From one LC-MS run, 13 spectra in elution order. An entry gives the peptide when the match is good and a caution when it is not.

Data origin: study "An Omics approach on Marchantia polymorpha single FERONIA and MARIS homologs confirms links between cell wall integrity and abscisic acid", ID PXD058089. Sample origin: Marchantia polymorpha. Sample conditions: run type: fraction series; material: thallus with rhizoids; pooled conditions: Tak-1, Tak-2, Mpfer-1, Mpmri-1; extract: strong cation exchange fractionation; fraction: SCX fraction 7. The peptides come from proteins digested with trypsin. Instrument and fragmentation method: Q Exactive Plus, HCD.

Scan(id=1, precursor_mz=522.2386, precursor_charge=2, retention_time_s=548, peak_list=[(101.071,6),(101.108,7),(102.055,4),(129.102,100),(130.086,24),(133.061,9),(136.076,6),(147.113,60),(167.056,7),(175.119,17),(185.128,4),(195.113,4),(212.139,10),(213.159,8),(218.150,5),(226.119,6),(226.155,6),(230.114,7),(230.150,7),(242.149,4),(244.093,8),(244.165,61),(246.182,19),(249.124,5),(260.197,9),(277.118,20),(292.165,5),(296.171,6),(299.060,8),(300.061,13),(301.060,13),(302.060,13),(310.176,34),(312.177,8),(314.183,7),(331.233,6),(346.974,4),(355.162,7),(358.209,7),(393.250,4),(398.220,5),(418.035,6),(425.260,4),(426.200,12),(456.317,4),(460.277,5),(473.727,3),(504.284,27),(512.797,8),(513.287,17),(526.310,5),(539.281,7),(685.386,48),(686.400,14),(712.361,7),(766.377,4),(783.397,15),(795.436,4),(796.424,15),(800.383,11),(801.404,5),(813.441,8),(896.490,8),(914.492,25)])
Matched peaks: {"y1": 175.12, "y6": 800.38, "y2": 312.18, "b2": 244.09, "imm. Q": 101.07, "y4": 526.31, "y3": 425.26}
Best match: DQNC[Carbamidomethyl]TLHR, more likely than not
Further peaks fit a co-eluting peptide: KTQPQEAIK [z=2] - y1 147.11, b2 230.15, y2 260.20, y3 331.23, b3 358.21, y4 460.28, y6 685.39, b6 712.36, b7 783.40, y7 813.44, y8 914.49

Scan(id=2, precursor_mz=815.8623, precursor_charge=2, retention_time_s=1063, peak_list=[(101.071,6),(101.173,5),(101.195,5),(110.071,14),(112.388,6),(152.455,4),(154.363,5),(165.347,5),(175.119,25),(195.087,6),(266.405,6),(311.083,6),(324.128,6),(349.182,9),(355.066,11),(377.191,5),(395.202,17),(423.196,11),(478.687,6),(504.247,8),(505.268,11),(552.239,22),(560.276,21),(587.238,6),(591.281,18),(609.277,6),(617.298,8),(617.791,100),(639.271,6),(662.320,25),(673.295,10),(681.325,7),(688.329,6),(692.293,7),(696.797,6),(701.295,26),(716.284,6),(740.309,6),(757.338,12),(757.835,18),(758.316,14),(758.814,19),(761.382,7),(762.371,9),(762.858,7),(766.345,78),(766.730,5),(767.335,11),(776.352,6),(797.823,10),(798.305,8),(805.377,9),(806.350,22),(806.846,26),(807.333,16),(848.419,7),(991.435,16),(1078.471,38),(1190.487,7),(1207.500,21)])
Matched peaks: no ion series assigned
Best match: unknown

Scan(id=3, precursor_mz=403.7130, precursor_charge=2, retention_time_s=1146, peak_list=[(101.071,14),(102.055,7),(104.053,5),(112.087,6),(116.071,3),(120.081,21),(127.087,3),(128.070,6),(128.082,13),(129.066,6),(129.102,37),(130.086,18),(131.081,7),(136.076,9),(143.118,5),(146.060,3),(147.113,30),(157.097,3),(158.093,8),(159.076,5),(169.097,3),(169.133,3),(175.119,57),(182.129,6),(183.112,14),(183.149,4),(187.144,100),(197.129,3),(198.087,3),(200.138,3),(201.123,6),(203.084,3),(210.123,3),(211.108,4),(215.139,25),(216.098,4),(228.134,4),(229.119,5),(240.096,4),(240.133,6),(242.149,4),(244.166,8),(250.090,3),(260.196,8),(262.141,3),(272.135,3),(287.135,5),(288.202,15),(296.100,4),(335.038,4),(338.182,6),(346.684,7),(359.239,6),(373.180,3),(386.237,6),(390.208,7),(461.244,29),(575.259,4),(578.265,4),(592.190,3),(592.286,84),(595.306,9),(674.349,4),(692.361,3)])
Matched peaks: {"a2": 187.14, "y5": 592.29, "y1": 175.12, "y4": 461.24, "b2": 215.14, "y1-NH3": 158.09, "y3": 390.21, "imm. R-NH3": 112.09, "int. ATN": 287.14, "imm. M": 104.05, "int. TN": 216.10, "y5-NH3": 575.26, "y2-NH3": 272.14, "int. TN-H2O": 198.09, "int. MA": 203.08, "b2-H2O": 197.13, "y3-NH3": 373.18}
Best match: TLMATNR, more likely than not

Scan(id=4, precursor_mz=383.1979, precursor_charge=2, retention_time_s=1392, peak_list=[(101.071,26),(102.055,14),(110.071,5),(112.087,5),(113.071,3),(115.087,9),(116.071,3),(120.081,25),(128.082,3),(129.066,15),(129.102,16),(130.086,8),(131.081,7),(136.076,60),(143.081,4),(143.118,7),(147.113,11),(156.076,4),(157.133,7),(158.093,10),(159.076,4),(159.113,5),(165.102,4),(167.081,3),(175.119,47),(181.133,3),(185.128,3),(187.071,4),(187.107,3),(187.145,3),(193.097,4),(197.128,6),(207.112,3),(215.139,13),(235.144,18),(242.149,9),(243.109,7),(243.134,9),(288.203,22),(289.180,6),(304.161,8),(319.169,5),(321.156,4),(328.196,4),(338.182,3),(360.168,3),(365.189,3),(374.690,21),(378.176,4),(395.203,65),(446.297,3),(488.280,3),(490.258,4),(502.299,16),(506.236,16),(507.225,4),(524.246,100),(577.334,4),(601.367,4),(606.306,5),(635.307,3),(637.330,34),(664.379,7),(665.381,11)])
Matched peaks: no ion series assigned
Best match: unidentified

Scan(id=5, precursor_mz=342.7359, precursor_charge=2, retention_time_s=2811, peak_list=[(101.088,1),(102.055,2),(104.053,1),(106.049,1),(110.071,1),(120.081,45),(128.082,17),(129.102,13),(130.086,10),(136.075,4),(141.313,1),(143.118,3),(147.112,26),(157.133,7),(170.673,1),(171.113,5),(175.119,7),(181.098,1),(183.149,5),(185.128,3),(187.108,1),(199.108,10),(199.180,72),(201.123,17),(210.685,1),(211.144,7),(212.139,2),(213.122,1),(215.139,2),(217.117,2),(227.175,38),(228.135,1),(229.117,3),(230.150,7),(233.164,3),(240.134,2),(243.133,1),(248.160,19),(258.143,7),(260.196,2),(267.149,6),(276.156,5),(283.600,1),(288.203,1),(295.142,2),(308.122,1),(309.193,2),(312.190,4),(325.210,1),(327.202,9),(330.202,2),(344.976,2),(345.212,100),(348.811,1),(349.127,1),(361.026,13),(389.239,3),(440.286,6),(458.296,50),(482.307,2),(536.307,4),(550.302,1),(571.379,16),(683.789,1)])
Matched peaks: no ion series assigned
Best match: no confident match

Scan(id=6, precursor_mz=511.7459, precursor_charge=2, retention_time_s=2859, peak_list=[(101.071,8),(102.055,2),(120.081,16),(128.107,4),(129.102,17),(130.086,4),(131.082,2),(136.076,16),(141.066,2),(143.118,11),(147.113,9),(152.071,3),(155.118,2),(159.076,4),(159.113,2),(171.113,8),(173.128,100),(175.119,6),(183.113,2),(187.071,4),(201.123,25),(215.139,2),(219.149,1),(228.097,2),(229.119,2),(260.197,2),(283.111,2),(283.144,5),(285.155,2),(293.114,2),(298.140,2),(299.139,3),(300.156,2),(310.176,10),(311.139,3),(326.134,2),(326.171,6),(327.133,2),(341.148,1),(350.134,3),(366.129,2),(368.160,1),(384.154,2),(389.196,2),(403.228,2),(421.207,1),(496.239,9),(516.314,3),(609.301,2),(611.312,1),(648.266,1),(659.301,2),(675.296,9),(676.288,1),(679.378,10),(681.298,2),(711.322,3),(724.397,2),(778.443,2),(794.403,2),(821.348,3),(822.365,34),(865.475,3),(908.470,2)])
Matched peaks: no ion series assigned
Best match: no peptide assigned

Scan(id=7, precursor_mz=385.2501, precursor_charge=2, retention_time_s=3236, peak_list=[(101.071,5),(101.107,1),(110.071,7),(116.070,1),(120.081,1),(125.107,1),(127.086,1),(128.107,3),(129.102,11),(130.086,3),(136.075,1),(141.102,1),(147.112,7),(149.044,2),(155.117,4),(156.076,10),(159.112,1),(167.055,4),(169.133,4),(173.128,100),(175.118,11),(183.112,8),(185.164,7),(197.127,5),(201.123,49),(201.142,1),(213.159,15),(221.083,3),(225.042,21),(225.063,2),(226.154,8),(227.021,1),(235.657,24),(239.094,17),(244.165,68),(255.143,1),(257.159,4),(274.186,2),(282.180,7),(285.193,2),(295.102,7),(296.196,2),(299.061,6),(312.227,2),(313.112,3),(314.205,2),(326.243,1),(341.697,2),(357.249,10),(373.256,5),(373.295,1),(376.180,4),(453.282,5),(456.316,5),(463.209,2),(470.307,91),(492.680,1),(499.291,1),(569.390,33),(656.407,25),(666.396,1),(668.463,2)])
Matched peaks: {"a2": 173.13, "y4": 470.31, "b2": 201.12, "y6": 656.41, "y4(2+)": 235.66, "y1": 175.12, "b2-H2O": 183.11, "b3-H2O": 282.18, "y3": 373.26, "int. VP": 197.13, "y4-NH3": 453.28, "y2-NH3": 257.16, "int. VP-CO": 169.13, "int. VPV": 296.20, "y5(2+)": 285.19, "y2": 274.19}
Best match: LSVPVVR, highly likely
Modified residues: none; Intensity explained: 54%

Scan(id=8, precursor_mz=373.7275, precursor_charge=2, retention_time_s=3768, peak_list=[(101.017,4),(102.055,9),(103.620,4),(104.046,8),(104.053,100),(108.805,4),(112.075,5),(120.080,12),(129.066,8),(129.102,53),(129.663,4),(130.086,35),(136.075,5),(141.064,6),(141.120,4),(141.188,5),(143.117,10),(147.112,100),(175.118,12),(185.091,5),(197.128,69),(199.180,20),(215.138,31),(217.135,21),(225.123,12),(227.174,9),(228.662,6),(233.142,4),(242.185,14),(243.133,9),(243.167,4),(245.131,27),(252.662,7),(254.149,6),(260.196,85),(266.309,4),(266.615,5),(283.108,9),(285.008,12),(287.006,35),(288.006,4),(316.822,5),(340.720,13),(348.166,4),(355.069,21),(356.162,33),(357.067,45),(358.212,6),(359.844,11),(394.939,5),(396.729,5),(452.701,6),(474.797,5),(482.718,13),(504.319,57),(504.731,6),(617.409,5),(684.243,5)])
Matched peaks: no ion series assigned
Best match: no peptide assigned

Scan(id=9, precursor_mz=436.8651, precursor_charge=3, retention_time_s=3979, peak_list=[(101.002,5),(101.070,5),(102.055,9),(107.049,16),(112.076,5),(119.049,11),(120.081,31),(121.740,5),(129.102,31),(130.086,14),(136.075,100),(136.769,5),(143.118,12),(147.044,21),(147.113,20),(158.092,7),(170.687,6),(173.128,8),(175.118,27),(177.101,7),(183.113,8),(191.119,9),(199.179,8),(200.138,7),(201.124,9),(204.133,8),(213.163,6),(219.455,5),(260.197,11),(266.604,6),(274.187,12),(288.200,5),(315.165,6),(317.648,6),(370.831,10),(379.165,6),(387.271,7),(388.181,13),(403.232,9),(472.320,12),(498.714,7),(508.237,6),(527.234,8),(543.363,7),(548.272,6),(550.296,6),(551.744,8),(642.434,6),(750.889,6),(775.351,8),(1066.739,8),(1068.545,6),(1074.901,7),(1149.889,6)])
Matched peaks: no ion series assigned
Best match: unidentified

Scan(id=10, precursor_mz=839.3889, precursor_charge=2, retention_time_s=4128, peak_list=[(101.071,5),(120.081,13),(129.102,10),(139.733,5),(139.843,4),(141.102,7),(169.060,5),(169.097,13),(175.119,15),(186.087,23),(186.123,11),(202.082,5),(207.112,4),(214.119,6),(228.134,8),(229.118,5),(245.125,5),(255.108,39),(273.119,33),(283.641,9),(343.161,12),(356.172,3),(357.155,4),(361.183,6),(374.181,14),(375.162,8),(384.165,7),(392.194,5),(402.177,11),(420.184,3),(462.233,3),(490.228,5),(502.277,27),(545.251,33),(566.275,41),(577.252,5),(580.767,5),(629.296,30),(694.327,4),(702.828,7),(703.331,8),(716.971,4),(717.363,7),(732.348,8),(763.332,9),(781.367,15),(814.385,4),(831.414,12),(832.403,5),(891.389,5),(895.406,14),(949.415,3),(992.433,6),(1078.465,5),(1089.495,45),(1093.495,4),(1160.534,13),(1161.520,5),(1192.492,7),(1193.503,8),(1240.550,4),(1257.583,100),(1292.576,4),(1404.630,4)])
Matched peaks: no ion series assigned
Best match: none found

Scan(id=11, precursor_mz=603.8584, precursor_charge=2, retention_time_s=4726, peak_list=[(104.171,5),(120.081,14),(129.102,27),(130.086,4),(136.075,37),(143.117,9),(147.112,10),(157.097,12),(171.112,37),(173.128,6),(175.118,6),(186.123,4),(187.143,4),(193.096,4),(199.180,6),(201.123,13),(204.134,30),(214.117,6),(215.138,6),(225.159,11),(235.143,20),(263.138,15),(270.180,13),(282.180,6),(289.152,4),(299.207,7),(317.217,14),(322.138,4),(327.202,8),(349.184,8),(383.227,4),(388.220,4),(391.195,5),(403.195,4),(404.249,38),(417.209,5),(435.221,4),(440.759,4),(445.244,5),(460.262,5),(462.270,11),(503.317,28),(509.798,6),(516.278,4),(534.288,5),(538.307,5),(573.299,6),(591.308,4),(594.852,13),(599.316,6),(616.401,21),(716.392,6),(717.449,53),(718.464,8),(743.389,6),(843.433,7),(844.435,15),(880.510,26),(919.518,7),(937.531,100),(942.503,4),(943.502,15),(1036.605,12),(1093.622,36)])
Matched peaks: {"y8": 937.53, "b2": 171.11, "y10": 1093.62, "y4": 503.32, "y1-H2O": 129.10, "imm. F": 120.08, "precursor-H2O(2+)": 594.85, "b3": 270.18, "y9": 1036.61, "y1": 147.11, "a2": 143.12, "y8-H2O": 919.52, "y9-H2O(2+)": 509.80, "int. GVFS": 391.20, "y8-H2O(2+)": 460.26, "y10-H2O(2+)": 538.31, "int. VFST": 435.22, "y1-NH3": 130.09}
Best match: IGVFSTVDIKK, more likely than not

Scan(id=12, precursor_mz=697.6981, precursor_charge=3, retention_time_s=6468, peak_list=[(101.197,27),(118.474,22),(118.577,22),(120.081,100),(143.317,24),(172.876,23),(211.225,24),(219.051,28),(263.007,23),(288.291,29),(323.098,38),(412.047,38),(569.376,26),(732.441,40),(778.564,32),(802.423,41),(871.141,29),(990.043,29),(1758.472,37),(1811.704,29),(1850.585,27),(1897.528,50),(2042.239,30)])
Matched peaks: no ion series assigned
Best match: no reliable match

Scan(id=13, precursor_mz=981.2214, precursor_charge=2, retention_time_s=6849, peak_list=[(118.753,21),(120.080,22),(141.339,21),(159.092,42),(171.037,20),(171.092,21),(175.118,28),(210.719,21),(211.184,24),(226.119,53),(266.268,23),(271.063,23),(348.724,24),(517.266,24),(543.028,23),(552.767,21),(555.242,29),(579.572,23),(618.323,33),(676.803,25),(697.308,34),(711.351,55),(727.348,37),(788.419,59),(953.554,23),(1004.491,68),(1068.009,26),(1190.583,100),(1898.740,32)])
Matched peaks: no ion series assigned
Best match: unidentified